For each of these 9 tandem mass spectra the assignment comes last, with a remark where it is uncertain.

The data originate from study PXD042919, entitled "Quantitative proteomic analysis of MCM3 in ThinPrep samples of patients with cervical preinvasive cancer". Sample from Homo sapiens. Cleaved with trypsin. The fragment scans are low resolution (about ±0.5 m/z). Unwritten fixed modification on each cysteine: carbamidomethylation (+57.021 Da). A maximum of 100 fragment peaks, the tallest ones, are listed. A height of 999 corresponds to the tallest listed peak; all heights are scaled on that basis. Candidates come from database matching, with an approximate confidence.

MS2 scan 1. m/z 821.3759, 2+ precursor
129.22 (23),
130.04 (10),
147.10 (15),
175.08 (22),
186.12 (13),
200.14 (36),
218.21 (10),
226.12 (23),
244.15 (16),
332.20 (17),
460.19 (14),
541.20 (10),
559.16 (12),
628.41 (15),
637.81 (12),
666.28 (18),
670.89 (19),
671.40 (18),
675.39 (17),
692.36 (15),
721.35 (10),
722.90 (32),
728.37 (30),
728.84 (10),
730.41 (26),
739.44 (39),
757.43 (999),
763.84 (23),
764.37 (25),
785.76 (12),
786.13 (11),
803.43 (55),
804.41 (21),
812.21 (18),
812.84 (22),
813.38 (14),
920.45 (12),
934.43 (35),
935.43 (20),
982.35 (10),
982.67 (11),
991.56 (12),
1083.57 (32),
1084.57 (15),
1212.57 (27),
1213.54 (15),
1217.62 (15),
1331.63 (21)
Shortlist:
#1 ADDKETCFAEE[Methyl]GKK (0.20)
#2 ADDKETCFAE[Methyl]EGKK (0.20)
Annotated peaks, taking the likeliest candidate: 803.43 [b7-NH3], 1083.57 [y9], 728.37 [y12^2], 1212.57 [y10], 129.22 [y1-H2O], 1084.57 [y9 13C], 1213.54 [y10 13C]

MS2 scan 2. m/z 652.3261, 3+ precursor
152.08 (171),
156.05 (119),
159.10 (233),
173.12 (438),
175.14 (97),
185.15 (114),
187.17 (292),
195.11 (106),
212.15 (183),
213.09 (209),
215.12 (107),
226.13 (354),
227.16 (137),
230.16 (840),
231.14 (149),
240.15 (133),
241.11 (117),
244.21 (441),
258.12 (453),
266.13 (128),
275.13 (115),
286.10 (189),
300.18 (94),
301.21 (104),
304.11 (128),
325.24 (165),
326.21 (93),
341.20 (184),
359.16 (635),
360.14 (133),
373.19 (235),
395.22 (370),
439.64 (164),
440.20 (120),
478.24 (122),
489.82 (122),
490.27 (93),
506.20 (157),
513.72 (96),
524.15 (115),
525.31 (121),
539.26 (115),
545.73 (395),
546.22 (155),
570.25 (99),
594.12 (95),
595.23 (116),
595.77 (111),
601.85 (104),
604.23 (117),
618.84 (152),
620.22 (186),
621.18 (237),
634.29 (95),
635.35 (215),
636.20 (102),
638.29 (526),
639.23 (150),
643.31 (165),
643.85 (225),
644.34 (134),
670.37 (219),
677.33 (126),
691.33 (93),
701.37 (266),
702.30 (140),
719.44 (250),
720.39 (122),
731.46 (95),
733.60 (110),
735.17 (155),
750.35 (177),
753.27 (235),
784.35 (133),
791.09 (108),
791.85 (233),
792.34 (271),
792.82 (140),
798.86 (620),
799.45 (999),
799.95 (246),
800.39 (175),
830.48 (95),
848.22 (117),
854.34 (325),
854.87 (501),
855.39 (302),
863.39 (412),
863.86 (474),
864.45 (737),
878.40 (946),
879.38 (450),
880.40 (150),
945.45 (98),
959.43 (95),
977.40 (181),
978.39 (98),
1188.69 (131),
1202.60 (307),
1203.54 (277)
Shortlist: no reliable match

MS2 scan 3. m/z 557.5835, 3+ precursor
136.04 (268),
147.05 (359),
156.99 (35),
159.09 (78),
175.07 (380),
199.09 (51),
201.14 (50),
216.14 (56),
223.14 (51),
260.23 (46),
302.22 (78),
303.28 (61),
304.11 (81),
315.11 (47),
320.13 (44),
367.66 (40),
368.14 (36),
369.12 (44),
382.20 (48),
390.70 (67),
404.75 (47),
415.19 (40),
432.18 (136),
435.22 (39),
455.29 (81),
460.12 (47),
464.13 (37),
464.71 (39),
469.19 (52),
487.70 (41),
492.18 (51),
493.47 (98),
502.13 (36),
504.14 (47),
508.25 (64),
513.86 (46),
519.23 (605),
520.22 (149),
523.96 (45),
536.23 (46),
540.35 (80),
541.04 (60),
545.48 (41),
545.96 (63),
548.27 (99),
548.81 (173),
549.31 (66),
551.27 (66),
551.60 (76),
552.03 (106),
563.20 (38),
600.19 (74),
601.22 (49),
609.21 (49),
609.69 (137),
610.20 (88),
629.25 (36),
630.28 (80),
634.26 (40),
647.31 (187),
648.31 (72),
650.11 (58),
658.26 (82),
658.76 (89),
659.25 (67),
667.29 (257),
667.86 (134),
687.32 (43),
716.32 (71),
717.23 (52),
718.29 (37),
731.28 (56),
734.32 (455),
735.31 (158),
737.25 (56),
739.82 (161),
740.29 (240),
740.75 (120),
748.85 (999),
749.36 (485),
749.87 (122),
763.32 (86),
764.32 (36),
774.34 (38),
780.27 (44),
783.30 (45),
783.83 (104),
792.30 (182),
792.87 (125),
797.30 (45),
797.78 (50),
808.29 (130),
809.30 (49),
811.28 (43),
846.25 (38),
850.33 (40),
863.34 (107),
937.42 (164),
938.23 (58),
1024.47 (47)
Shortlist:
#1 SSYDRQAESQSQER (0.99)
PTMs: none
Molecular formula: C65H103N23O29
Calculated mass: 1669.7292 Da
Protein's organism: Homo sapiens
Annotated peaks: 748.85 [y12^2 or b13^2], 519.23 [y4], 734.32 [y6], 175.07 [y1 or b2], 147.05 [a2], 136.04 [imm(Y)], 667.29 [y11^2], 647.31 [y5], 792.30 [y13^2], 937.42 [b8], 739.82 [b13-H2O^2 or y12-H2O^2], 735.31 [y6 13C], 520.22 [y4 13C], 609.69 [y10^2], 432.18 [y3], 808.29 [b7], 863.34 [y7], 783.83 [y13-NH3^2 or y13-H2O^2], 658.26 [y11-H2O^2], 304.11 [y2], 630.28 [y5-NH3], 648.31 [y5 13C], 716.32 [y6-H2O], 938.23 [b8 13C], 737.25 [b6], 469.19 [b8^2], 609.21 [b5], 809.30 [b7 13C], 1024.47 [b9], 404.75 [b7^2], 320.13 [b3-H2O], 415.19 [y3-NH3], 629.25 [y5-H2O]

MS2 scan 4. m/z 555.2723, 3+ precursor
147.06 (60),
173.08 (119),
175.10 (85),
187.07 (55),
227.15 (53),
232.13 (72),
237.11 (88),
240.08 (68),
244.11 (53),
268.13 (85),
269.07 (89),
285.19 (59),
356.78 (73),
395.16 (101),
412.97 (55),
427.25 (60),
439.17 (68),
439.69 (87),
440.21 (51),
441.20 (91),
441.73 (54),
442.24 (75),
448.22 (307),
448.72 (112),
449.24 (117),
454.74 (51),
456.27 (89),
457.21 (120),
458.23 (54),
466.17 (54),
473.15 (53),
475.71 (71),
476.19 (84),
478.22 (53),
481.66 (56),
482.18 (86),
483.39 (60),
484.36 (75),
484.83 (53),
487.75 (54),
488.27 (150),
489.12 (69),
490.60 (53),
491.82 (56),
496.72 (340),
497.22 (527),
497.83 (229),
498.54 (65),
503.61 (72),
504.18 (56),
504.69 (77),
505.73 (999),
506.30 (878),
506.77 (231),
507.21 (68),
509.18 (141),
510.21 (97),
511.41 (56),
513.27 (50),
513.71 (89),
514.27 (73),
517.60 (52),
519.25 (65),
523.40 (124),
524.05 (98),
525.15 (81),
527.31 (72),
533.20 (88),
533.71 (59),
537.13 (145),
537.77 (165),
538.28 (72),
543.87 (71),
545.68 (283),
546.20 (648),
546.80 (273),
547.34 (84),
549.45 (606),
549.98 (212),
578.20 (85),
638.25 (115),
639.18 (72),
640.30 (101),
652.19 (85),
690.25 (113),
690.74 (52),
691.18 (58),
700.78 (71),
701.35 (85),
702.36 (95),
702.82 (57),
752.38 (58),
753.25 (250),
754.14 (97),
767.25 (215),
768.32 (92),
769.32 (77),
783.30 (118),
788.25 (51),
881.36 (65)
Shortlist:
#1 KRPEEEKDE[Methyl]NYGR (0.45)
#2 KRPEEE[Methyl]KDENYGR (0.15)
#3 KRPEEEKD[Methyl]ENYGR (0.10)
#4 KRPEE[Methyl]EKDENYGR (0.05)
Annotated peaks, taking the likeliest candidate: 549.45 [prec-H2O^3], 497.22 [b12^3], 448.22 [y7^2], 767.25 [y6], 509.18 [y4], 690.25 [y11^2], 640.30 [b5], 395.16 [y3], 268.13 [b2-NH3], 578.20 [b9^2], 175.10 [y1], 652.19 [y5], 232.13 [y2], 285.19 [b2]

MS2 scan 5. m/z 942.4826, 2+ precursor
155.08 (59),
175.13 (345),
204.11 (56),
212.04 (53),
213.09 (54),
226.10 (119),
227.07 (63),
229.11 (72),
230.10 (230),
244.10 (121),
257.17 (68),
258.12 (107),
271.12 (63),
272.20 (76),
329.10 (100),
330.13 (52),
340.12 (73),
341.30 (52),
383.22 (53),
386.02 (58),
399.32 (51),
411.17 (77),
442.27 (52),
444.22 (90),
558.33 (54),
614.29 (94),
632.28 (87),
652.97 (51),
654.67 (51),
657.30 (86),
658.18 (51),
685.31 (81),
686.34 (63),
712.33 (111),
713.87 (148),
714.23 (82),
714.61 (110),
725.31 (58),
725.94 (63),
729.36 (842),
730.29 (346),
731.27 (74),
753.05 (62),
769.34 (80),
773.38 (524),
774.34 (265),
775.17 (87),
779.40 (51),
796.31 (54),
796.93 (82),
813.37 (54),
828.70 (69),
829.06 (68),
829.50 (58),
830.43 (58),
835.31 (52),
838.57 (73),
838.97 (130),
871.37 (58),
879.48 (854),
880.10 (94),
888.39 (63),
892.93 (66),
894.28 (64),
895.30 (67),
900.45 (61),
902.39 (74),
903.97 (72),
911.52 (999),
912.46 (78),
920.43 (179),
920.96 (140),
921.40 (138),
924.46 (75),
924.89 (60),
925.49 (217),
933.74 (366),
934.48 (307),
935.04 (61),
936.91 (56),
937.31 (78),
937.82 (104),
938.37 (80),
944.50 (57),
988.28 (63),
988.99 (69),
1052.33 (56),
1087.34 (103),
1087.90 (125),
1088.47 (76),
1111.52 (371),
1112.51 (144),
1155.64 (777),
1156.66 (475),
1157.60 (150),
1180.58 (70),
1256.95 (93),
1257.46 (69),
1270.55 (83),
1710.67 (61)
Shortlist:
#1 TQVERDPGLDSQAAQLR (0.99)
PTMs: none
Molecular formula: C77H130N26O29
Calculated mass: 1882.9497 Da
Protein's organism: Homo sapiens
Annotated peaks: 729.36 [b6], 1155.64 [y11], 773.38 [y7], 1156.66 [y11 13C], 1111.52 [b10], 933.74 [prec-H2O^2], 730.29 [b6 13C], 175.13 [y1], 774.34 [y7 13C], 230.10 [b2], 713.87 [y13^2], 1112.51 [b10 13C], 712.33 [b6-NH3], 329.10 [b3], 614.29 [b5], 1270.55 [y12], 769.34 [y14-H2O^2], 1180.58 [b11-H2O], 888.39 [y8], 271.12 [y2-NH3], 686.34 [y6], 871.37 [y8-NH3], 213.09 [b2-NH3], 558.33 [y5], 212.04 [b2-H2O], 399.32 [y3-NH3]

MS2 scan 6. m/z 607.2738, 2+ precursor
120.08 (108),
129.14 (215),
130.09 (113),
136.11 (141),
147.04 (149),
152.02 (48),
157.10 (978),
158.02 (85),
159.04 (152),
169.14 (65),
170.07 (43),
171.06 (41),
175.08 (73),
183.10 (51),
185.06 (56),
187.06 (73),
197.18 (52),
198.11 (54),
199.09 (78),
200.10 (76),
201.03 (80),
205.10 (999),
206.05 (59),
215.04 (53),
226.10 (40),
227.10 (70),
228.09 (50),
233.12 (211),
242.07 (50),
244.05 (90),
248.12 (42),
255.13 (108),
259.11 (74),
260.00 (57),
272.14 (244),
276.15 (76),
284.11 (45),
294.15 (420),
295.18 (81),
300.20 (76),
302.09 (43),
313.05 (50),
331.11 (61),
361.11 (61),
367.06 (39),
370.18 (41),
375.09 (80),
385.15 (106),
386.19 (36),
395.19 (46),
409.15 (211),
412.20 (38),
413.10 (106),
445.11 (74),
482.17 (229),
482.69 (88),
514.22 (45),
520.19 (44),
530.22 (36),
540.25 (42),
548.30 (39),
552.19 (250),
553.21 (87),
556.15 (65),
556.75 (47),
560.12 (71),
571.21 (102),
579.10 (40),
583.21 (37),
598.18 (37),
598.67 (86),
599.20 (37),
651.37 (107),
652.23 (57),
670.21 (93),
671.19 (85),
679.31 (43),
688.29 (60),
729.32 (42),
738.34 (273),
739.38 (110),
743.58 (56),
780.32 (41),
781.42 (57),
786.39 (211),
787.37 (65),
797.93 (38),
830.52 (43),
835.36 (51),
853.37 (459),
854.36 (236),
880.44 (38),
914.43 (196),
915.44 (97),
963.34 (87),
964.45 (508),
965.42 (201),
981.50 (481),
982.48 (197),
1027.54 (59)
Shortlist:
#1 TMQDSVE[Methyl]DFK (0.85)
PTMs: methylation on E7
Molecular formula: C51H80N12O20S
Calculated mass: 1212.5333 Da
Protein's organism: Homo sapiens
Annotated peaks: 205.10 [a2], 981.50 [y8], 853.37 [y7], 294.15 [y2], 738.34 [y6], 552.19 [y4], 854.36 [y7 13C], 129.14 [y1-H2O], 409.15 [y3], 233.12 [b2], 982.48 [y8 13C], 147.04 [y1], 739.38 [y6 13C], 120.08 [imm(F)], 651.37 [y5], 553.21 [y4 13C], 276.15 [y2-H2O], 361.11 [b3], 652.23 [y5 13C], 215.04 [b2-H2O], 835.36 [y7-H2O], 556.75 [y9^2]

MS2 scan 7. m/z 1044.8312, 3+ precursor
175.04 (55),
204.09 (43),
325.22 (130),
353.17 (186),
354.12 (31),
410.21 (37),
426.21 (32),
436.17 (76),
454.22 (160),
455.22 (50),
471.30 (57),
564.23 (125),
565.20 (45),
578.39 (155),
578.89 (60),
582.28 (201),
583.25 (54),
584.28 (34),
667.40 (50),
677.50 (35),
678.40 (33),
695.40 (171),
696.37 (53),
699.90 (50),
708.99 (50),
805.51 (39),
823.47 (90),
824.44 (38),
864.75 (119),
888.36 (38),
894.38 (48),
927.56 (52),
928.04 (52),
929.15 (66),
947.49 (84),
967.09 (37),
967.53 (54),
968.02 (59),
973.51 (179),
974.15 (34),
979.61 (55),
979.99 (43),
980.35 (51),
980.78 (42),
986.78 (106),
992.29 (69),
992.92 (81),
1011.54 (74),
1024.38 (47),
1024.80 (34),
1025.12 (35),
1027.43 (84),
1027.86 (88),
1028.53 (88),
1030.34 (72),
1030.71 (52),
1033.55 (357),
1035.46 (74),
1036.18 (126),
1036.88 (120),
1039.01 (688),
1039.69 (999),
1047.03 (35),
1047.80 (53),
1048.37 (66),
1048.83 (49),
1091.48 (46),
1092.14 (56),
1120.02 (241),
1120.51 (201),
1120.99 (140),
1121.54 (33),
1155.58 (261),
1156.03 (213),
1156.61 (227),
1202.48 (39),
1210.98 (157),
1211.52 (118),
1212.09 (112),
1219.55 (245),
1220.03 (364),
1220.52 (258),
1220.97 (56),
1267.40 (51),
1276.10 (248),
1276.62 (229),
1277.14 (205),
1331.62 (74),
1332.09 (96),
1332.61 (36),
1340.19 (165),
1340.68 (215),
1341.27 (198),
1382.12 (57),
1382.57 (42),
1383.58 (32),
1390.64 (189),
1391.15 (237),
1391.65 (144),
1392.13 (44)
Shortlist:
#1 TGGHTQIQAGSHTETVEQDRSQTVSHGGAR (0.99)
PTMs: none
Molecular formula: C125H202N46O49
Calculated mass: 3131.4729 Da
Protein's organism: Homo sapiens
Annotated peaks: 1039.01 [prec-H2O^3], 1220.03 [y23^2], 1155.58 [y11], 1276.10 [y24^2], 1120.02 [y21^2], 1391.15 [y26^2], 1276.62 [b13], 1156.03 [y22^2], 582.28 [b6], 353.17 [b4], 973.51 [y27^3], 695.40 [b7], 1340.19 [y25^2], 454.22 [b5], 578.39 [y11^2], 325.22 [a4], 564.23 [b6-H2O], 864.75 [y16^2], 823.47 [b8], 436.17 [b5-H2O], 929.15 [y17^2], 175.04 [y1], 979.61 [y18^2], 583.25 [b6 13C], 696.37 [b7 13C], 667.40 [a7], 455.22 [b5 13C], 699.90 [y13^2], 1091.48 [y20^2], 824.44 [b8 13C], 426.21 [a5], 354.12 [b4 13C]

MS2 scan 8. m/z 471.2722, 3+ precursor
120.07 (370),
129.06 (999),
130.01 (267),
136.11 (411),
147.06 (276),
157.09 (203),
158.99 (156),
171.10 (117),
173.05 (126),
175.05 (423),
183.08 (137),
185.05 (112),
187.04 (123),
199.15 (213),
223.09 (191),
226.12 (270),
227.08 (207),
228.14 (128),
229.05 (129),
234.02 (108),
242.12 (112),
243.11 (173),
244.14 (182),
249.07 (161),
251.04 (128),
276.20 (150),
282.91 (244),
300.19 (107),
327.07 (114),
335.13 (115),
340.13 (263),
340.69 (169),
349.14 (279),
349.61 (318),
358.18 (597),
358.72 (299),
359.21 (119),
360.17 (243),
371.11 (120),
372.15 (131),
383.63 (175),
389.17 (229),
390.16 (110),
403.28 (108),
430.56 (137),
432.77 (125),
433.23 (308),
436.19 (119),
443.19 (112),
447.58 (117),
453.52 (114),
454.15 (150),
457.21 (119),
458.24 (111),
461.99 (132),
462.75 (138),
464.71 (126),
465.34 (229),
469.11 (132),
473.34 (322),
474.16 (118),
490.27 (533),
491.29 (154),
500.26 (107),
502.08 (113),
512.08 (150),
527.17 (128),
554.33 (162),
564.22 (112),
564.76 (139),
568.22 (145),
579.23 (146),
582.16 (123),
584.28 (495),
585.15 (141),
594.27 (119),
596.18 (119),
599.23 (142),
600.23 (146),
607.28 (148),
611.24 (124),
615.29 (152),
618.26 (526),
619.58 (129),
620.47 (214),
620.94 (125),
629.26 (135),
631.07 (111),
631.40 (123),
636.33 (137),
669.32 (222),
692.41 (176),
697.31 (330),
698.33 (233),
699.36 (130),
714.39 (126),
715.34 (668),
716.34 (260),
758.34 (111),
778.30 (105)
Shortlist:
#1 DSRPKLPQTLSR[Methyl] (0.65)
Annotated peaks: 715.34 [y6], 358.18 [y6^2], 490.27 [y4], 618.26 [y5], 584.28 [b5], 175.05 [a2], 697.31 [b6], 349.61 [b6^2], 433.23 [y11^3], 716.34 [y6 13C], 389.17 [y3], 491.29 [y4 13C], 585.15 [b5 13C]

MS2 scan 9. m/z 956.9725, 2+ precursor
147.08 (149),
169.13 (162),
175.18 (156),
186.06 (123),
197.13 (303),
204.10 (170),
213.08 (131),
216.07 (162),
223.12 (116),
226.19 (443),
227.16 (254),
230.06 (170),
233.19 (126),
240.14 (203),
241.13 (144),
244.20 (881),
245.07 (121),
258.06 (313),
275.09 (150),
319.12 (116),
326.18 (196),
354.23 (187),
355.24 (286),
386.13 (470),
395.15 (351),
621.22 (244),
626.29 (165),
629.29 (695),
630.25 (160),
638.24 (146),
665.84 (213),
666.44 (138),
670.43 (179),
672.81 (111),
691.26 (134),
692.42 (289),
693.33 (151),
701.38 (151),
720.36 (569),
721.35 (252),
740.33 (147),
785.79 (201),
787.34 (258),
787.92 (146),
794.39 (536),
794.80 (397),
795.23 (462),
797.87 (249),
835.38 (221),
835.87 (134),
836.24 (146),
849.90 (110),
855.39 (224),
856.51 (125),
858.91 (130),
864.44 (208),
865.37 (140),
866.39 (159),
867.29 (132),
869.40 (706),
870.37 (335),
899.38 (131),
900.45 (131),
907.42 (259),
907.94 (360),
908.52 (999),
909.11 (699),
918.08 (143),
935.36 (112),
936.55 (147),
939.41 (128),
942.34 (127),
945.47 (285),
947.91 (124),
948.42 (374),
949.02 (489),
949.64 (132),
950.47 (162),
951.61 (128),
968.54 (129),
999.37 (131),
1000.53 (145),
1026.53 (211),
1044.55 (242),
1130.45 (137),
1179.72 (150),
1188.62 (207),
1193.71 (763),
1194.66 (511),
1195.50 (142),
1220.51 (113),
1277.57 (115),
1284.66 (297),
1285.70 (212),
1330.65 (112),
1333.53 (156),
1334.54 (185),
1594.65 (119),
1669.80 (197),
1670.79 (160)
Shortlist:
#1 VPEPCHPKVPE[Methyl]PCQPK (0.85)
PTMs: methylation on E11
Molecular formula: C84H133N23O24S2
Calculated mass: 1911.9335 Da
Annotated peaks: 244.20 [y2], 1193.71 [y10], 869.40 [y7], 629.29 [y5], 720.36 [b6], 794.39 [y13^2], 1194.66 [y10 13C], 226.19 [y2-H2O], 948.42 [prec-H2O^2], 870.37 [y7 13C], 197.13 [b2], 1284.66 [b11], 692.42 [a6], 355.24 [y3-NH3], 945.47 [b8], 907.42 [y15^2], 721.35 [b6 13C], 1044.55 [b9], 665.84 [y11^2], 1285.70 [b11 13C], 1026.53 [b9-H2O], 1669.80 [b14], 326.18 [b3], 354.23 [y3-H2O], 169.13 [a2], 950.47 [y8-H2O], 630.25 [y5 13C], 1670.79 [b14 13C], 147.08 [y1], 858.91 [y14^2], 968.54 [y8], 1330.65 [y11]